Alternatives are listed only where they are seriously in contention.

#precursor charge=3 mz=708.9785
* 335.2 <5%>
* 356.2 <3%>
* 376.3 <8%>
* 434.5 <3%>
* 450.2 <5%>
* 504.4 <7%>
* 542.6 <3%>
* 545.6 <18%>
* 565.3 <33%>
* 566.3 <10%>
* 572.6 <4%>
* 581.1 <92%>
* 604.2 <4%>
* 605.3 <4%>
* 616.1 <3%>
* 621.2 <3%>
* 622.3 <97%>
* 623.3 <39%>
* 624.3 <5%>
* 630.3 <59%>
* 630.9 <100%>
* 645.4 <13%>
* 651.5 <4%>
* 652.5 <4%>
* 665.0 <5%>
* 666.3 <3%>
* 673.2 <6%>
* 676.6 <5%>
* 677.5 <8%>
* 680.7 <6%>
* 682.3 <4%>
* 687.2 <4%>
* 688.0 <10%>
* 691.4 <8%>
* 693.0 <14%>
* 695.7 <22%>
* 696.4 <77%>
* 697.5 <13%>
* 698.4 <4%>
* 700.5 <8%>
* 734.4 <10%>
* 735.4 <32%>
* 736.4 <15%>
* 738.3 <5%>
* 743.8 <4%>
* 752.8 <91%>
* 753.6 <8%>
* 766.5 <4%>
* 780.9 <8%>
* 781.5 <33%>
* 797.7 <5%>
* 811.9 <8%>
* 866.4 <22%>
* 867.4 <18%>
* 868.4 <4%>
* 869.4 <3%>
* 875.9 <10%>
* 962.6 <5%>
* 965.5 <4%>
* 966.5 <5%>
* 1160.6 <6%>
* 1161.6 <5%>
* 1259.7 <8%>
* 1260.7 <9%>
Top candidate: (tmt)-GTGC(cam)EPEEAVMIGDDC(cam)R - confident, 99%
Elemental formula: C81[13C]4H138N23[15N]O33S3 | Theoretical neutral mass: 2123.9125 Da | Precursor error: +0.6 ppm | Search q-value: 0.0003 | From protein: Haloacid dehalogenase-like hydrolase domain-containing protein 2 (HDHD2, Q9H0R4) | Location: 191-207 | Observed mass: 2123.914 Da
Interpreted peaks: y_2 = 335.2, y_3 = 450.2, b_8++ = 545.6, y_4 = 565.3, y_4 M+1 = 566.3, b_9++ = 581.1, y_5-H2O = 604.2, y_5 = 622.3, y_5 M+1 = 623.3, b_10++ = 630.3, b_11++ = 695.7, b_5 = 734.4, y_6 = 735.4, y_6 M+1 = 736.4, b_12++ = 752.8, b_13++ = 780.9, y_7 = 866.4, y_8 = 965.5, b_9 = 1160.6, b_9 M+1 = 1161.6, b_10 = 1259.7

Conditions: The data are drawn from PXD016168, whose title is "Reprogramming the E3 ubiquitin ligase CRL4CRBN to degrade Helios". Species of origin: Homo sapiens. Protease: trypsin. These are CID spectra acquired on Orbitrap Fusion Lumos. Fragment tolerance: 0.5 m/z.